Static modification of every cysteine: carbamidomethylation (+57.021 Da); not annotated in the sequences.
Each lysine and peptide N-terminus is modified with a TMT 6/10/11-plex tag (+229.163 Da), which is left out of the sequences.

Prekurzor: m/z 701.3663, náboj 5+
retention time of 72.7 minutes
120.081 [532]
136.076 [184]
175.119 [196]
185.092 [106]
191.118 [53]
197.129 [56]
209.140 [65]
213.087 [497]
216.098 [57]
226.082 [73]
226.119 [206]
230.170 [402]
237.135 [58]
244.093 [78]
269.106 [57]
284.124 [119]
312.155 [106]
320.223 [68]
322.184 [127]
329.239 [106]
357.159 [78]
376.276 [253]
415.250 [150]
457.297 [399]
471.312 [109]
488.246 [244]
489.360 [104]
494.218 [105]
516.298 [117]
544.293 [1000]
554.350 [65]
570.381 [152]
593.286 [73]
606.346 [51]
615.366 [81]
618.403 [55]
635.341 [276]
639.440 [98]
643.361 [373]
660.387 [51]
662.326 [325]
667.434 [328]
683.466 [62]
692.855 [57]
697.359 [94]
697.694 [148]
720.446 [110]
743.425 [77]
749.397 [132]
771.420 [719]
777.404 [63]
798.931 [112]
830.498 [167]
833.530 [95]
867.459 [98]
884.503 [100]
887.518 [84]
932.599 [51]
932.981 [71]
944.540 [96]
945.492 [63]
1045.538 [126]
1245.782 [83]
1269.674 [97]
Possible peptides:
1. GGAEVQIFAPDVPQMHVIDHTKGEPSER [secure, 99%]
Modified residues: only the fixed ones | Calculated monoisotopic mass: 3501.8080 Da | Error: -3.7 ppm | Explained intensity: 65% | Backbone bonds with an ion: 14 of 27 | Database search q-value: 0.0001
Peak assignments:
* 120.081 = immonium F
* 175.119 = y1
* 185.092 = int PS
* 197.129 = int VP
* 209.140 = int HV-CO
* 213.087 = int PD
* 226.119 = int PQ
* 230.170 = intact tag
* 237.135 = int HV
* 269.106 = int MH
* 284.124 = int APD
* 312.155 = int PDV
* 357.159 = int PQM
* 415.250 = b3
* 488.246 = y4
* 494.218 = int PQMH
* 516.298 = a4
* 544.293 = b4
* 593.286 = int PQMHV
* 615.366 = a5
* 635.341 = y9^2+
* 643.361 = b5
* 692.855 = y10^2+
* 697.359 = y16^3+
* 697.694 = y16^3+ isotope
* 743.425 = a6
* 749.397 = y11^2+
* 771.420 = b6
* 798.931 = y12^2+
* 867.459 = y13^2+
* 884.503 = b7
* 932.981 = y14^2+
* 1045.538 = y16^2+
* 1269.674 = y9

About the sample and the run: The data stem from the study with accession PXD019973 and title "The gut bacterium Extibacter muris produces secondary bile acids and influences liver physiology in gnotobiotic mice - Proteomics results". The sample comes from Mus musculus. Sample conditions: material: liver. Digestion protease: trypsin. The mass spectrometer was Q Exactive HF.